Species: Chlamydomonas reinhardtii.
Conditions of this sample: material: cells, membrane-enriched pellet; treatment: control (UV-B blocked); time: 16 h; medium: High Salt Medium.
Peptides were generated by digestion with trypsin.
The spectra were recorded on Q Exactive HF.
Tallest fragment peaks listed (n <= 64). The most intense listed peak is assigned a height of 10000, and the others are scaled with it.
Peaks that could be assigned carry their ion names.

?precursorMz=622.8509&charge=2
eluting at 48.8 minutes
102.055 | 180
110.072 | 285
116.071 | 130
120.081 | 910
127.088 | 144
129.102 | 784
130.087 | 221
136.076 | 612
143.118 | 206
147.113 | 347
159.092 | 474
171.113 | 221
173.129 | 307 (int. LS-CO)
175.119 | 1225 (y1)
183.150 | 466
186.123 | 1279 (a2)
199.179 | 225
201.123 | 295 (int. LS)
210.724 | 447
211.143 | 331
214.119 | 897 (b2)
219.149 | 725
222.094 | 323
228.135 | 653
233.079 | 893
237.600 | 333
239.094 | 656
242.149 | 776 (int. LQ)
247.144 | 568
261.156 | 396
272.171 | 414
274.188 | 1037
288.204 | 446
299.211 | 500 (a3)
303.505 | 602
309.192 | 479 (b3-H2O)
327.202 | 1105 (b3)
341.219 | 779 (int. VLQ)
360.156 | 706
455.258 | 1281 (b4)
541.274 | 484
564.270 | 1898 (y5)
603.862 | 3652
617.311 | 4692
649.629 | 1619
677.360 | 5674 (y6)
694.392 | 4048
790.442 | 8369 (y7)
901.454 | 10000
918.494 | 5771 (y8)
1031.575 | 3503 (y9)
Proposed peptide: NVLQILSSNTR (secure, 99%)
Chemical formula: C52H93N17O18
Mass error: -1.0 ppm
Matched intensity: 47%
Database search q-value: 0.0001
From protein: Uncharacterized protein (CHLRE_10g418500v5, A0A2K3D906)
Residues: 134-144
Measured neutral mass: 1243.687 Da
Order not shown by the fragments: N1-V2, S7-T10